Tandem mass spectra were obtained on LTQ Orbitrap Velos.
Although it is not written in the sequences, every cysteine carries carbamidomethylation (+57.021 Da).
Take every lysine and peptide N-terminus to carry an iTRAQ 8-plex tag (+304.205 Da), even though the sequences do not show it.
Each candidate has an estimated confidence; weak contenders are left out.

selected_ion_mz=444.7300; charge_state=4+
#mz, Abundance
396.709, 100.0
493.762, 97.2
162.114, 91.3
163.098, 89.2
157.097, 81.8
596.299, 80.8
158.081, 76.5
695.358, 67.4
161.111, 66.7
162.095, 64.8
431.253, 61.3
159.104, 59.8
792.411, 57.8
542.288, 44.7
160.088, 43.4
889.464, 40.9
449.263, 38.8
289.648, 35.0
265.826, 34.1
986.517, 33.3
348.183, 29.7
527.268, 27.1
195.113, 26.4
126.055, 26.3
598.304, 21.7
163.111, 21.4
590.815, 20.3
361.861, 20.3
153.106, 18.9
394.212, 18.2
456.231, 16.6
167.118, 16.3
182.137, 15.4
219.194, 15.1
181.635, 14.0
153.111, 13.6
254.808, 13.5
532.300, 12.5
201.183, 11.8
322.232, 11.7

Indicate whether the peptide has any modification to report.
Yes. The peptide carries the following: oxidation on M3.

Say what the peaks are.
456.231 y4, 527.268 y5 +A, 598.304 y6 +A, 695.358 y7 +P, 348.183 y7^2, 792.411 y8 +P, 396.709 y8^2, 889.464 y9 +P, 986.517 y10 +P, 493.762 y10^2, 542.288 y11^2 +P, 361.861 y11^3, 590.815 y12^2 +P, 394.212 y12^3, 449.263 b2 +GS, 596.299 b3 +M[Oxidation], 431.253 b2-H2O, 532.300 b3-CH4SO, 167.118 PP-CO internal, 195.113 PP internal

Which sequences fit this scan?
GSM[Oxidation]PPPPPPAASHGR (confidence 99%)

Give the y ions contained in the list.
y4, y5, y6, y7, y8, y9, y10, y11 and y12.